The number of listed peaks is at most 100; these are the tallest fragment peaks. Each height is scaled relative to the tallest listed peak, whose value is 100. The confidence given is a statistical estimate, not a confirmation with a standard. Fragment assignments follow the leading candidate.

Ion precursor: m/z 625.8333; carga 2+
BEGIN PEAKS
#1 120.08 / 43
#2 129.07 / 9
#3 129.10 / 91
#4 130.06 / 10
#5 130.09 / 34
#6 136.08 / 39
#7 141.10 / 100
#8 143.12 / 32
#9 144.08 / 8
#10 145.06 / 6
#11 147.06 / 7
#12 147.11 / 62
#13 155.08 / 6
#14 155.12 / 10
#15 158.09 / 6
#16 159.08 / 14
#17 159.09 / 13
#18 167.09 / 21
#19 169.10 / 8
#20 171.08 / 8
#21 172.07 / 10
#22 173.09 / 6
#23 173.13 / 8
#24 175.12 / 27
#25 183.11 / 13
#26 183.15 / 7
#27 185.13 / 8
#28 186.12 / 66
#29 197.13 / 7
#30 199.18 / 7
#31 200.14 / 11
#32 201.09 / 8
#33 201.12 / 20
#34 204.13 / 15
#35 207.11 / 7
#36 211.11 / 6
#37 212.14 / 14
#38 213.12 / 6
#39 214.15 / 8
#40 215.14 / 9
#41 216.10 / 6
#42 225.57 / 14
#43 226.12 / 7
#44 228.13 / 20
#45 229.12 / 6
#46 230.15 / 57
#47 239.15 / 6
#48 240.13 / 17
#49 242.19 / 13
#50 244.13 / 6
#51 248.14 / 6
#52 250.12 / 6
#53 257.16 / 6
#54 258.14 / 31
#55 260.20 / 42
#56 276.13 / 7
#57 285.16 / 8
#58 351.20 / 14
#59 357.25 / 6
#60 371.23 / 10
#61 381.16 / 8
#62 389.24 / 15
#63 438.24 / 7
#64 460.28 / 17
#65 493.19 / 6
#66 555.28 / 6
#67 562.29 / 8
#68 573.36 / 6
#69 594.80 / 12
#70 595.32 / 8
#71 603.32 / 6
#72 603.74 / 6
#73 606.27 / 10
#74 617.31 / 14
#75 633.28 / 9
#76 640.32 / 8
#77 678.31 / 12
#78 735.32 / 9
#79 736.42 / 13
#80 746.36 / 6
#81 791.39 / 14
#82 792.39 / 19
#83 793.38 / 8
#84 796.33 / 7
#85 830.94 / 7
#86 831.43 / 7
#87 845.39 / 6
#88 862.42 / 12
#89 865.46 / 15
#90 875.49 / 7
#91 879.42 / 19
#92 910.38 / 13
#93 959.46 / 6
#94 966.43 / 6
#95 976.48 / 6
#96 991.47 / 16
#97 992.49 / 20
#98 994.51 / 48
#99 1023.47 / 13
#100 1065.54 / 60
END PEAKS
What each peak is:
y1 +K 147.11
y2 +L 260.20
y3 +E 389.24
y4 +A 460.28
y5 +L 573.36
y6 +Y 736.42
y7 +E 865.46
y8 +E 994.51
y9 +A 1065.54
b1 +(cam)-K 186.12
b2 +A 257.16
b5 +EEY 678.31
b6 +L 791.39
b7 +A 862.42
b8 +E 991.47
y1-H2O 129.10
y1-NH3 130.09
y2-H2O 242.19
y3-H2O 371.23
y8-H2O 976.48
b2-H2O 239.15
b2-NH3 240.13
b7-NH3 845.39
p-NH3(2+) 617.31
int. AEEY 493.19
imm(Y) 136.08
Match: (cam)-KAEEYLAELK (good, 85%); K(cam)AEEYLAELK (speculative, 5%)
The doubt is over which residue is modified.
Molecular formula: C56H91N13O19 | Explained intensity: 41% | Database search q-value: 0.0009 | Order not shown by the fragments: none

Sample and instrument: The biological material was derived from Arabidopsis thaliana. Recorded for this sample: material: anthers; time: flower stage 12-15; extract: immunoprecipitate. The peptides come from proteins digested with trypsin. Acquired on LTQ with HCD.